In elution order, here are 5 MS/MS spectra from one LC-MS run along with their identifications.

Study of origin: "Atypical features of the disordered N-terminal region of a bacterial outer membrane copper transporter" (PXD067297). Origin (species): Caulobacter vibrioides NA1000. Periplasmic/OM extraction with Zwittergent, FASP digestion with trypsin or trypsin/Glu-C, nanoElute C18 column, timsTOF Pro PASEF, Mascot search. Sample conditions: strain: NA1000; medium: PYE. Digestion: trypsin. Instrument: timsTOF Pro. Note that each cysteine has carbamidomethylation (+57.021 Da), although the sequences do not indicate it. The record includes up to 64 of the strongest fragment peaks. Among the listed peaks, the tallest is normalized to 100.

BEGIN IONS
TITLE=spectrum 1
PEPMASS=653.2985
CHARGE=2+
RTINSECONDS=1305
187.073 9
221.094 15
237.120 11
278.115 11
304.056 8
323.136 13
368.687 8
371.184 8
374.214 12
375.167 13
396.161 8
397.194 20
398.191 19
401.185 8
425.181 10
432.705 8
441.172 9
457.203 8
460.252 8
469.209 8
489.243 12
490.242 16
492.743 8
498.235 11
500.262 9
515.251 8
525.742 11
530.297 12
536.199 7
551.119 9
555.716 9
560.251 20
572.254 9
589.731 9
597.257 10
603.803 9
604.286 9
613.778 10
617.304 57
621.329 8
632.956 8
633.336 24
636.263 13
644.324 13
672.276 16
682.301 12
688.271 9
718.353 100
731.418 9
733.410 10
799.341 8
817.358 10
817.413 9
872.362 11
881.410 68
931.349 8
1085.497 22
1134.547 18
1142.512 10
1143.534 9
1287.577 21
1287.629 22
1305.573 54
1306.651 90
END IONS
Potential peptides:
1) YGGFYTQDQAR, probability 0.99
Formula: C58H80N16O19
Calculated mass: 1304.5786 Da
Precursor mass error: +3.0 ppm
Explained intensity: 33%
Residues the ladder does not order: Q9-R11
Fragment ions:
m/z 221.094: b2
m/z 278.115: b3
m/z 374.214: y3
m/z 425.181: b4
m/z 469.209: internal GFYT
m/z 489.243: y4
m/z 617.304: y5
m/z 718.353: y6
m/z 799.341: b7-H2O
m/z 817.358: b7
m/z 881.410: y7
m/z 1085.497: y9
m/z 1142.512: y10

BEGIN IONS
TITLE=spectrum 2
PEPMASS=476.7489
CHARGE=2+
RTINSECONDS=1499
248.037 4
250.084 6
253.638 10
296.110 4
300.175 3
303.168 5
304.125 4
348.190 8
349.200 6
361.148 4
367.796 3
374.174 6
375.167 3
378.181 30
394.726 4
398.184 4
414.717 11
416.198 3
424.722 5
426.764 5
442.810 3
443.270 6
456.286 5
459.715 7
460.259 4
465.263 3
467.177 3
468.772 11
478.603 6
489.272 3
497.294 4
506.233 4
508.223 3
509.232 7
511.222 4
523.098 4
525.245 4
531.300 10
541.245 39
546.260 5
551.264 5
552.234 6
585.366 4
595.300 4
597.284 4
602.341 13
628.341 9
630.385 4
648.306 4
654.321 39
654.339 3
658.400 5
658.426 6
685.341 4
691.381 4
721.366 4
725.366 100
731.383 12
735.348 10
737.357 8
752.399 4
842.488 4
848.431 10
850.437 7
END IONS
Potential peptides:
1) NIALYCAK, probability 0.99
Formula: C42H69N11O12S
Calculated mass: 951.4848 Da
Precursor mass error: -1.6 ppm
Explained intensity: 43%
Residues the ladder does not order: N1-I2, A7-K8
Fragment ions:
m/z 348.190: internal ALY
m/z 378.181: y3
m/z 508.223: internal ALYC
m/z 541.245: y4
m/z 654.321: y5
m/z 725.366: y6
m/z 735.348: b6

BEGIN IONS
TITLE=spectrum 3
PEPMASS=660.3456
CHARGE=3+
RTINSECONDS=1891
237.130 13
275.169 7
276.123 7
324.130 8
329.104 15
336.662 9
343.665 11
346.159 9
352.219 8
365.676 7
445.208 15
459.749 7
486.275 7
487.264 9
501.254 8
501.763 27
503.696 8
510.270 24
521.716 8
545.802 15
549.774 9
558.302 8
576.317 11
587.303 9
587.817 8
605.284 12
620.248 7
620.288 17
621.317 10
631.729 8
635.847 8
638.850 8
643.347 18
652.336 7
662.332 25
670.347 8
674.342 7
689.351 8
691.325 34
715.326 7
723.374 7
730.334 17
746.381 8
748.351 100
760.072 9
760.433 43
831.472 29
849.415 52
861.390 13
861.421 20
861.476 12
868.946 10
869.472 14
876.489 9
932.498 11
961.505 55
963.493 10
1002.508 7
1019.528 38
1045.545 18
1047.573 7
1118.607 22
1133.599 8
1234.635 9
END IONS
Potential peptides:
1) NQIVHEGAIGVLGATDEQK, probability 0.90
Formula: C84H139N25O30
Calculated mass: 1978.0120 Da
Precursor mass error: +1.5 ppm
Explained intensity: 42%
Residues the ladder does not order: N1-Q2, I3-A8, I9-G10, T15-E17, Q18-K19
Fragment ions:
m/z 275.169: y2
m/z 324.130: internal HEG
m/z 365.676: y7-H2O 2+
m/z 501.254: b10-H2O 2+
m/z 501.763: b10-NH3 2+
m/z 510.270: b10 2+
m/z 620.288: y5
m/z 621.317: y13-NH3 2+
m/z 635.847: b13-H2O 2+
m/z 691.325: y6
m/z 730.334: y7-H2O
m/z 748.351: y7
m/z 849.415: b8
m/z 861.421: y8
m/z 868.946: y17 2+
m/z 1002.508: b10-NH3
m/z 1019.528: b10
m/z 1118.607: b11

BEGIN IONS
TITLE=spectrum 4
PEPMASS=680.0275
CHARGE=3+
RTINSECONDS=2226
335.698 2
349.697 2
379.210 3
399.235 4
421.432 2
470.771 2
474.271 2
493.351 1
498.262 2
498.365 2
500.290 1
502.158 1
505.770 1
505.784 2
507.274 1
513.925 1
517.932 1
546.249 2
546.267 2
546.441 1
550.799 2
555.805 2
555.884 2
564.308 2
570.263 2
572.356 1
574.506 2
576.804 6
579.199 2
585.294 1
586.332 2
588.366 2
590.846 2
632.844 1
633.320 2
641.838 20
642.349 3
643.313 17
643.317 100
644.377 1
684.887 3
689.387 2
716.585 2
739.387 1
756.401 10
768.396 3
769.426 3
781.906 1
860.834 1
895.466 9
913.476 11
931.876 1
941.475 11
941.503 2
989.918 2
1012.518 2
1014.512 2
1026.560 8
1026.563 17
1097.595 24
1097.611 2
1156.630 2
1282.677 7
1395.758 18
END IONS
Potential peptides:
1) RLEEGLSQLAGQIPGGDAAR, probability 0.90
Formula: C85H144N28O30
Calculated mass: 2037.0603 Da
Precursor mass error: +0.2 ppm
Explained intensity: 67%
Residues the ladder does not order: R1-E3, E4-G5, S7-Q8, G11-Q12, G15-R20
Fragment ions:
m/z 349.697: b6 2+
m/z 399.235: b3
m/z 546.267: y6
m/z 585.294: b5
m/z 641.838: b12 2+
m/z 643.317: y7
m/z 689.387: b13-H2O 2+
m/z 756.401: y8
m/z 768.396: b7-NH3
m/z 895.466: b8-H2O
m/z 913.476: b8
m/z 941.475: y10
m/z 1012.518: y11
m/z 1026.560: b9
m/z 1097.595: b10
m/z 1282.677: b12
m/z 1395.758: b13

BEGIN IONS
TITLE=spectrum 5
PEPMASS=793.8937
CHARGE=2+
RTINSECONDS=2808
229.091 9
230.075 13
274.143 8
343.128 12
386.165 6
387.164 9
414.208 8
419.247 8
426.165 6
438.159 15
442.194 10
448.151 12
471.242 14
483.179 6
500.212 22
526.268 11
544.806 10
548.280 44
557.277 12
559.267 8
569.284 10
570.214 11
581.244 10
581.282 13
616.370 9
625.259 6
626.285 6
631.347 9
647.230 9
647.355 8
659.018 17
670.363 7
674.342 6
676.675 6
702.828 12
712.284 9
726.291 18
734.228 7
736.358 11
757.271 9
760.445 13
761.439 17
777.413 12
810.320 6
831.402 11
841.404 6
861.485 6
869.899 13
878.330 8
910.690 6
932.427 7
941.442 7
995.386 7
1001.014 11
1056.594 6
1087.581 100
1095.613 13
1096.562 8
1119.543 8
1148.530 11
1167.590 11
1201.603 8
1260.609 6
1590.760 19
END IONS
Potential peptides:
1) GVNDNPETLVELMR, probability 0.99
Formula: C66H111N19O24S
Calculated mass: 1585.7770 Da
Precursor mass error: -2.6 ppm
Explained intensity: 34%
Residues the ladder does not order: G1-D4, P6-E7, L12-R14
Fragment ions:
m/z 386.165: b4
m/z 419.247: y3
m/z 442.194: internal NPET
m/z 483.179: b5-NH3
m/z 500.212: b5
m/z 548.280: y4
m/z 647.355: y5
m/z 726.291: b7
m/z 760.445: y6
m/z 810.320: b8-NH3
m/z 861.485: y7
m/z 1087.581: y9
m/z 1201.603: y10